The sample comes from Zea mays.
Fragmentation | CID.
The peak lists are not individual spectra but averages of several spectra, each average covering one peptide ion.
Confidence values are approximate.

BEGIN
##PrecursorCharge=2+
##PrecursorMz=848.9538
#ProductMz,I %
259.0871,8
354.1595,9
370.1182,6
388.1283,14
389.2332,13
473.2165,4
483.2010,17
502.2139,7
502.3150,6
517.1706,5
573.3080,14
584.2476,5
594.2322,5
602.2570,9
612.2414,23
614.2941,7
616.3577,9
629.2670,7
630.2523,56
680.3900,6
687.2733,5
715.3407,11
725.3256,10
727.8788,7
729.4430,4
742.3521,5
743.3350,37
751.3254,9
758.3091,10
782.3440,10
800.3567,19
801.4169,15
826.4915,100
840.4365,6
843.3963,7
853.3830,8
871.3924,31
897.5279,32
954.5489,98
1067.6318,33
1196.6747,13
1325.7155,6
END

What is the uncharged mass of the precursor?
From (m/z − 1.00728) × 2 we get 1695.893 Da.

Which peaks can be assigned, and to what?
259.0871 -> int. EE, 354.1595 -> b3-H2O, 370.1182 -> int. EEE-H2O, 388.1283 -> int. EEE, 389.2332 -> y3, 483.2010 -> b4-H2O, 502.3150 -> y4, 602.2570 -> a5, 612.2414 -> b5-H2O, 616.3577 -> y5, 630.2523 -> b5, 680.3900 -> int. PLNILE, 715.3407 -> a6, 725.3256 -> b6-H2O, 727.8788 -> y13(2+), 729.4430 -> y6, 743.3350 -> b6, 782.3440 -> b7-H2O, 800.3567 -> b7, 826.4915 -> y7, 840.4365 -> parent-NH3(2+), 843.3963 -> a8, 853.3830 -> b8-H2O, 871.3924 -> b8, 897.5279 -> y8, 954.5489 -> y9, 1067.6318 -> y10, 1196.6747 -> y11, 1325.7155 -> y12

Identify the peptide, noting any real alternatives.
EIEEELGAPLNILEK 99%

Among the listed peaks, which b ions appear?
b5, b6, b7 and b8.

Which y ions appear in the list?
y3, y4, y5, y6, y7, y8, y9, y10, y11, y12 and y13.

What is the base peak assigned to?
m/z 826.4915: y7, the last 7 residues (PLNILEK), charge 1+.